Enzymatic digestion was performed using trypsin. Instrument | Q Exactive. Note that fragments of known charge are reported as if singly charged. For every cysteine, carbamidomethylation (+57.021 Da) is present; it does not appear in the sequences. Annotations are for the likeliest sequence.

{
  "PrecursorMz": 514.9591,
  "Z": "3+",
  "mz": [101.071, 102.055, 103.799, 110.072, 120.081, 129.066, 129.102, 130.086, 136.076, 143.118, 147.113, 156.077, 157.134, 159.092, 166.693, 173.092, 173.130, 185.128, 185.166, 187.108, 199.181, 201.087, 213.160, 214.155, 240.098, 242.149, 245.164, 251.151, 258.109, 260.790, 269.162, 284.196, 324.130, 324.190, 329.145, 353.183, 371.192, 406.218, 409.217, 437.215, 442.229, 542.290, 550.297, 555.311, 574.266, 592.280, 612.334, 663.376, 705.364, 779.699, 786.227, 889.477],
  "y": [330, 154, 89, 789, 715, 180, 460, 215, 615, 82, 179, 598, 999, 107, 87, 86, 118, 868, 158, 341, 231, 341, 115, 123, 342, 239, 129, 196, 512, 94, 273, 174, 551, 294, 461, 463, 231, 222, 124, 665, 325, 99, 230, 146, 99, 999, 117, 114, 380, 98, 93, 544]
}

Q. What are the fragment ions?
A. 101.071 imm Q, 102.055 imm E, 110.072 imm H, 156.077 y1, 157.134 a2, 173.092 int(AE-CO), 185.128 b2, 185.166 int(LV-CO), 201.087 int(AE), 213.160 int(LV), 214.155 int(QL-CO), 240.098 int(EQ-H2O), 242.149 int(QL), 251.151 y2-H2O, 258.109 int(EQ), 269.162 y2, 284.196 int(LVA), 324.130 int(GEH), 329.145 int(AEQ), 353.183 y6^2, 371.192 int(EQL), 406.218 y3, 437.215 int(IGEH), 442.229 b4, 555.311 b5, 574.266 y5-H2O, 592.280 y5, 705.364 y6, 889.477 y8

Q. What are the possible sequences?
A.
- IAEQLVALIGEHLH (confidence 0.99)

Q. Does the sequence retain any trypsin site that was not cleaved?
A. Missed sites: 0.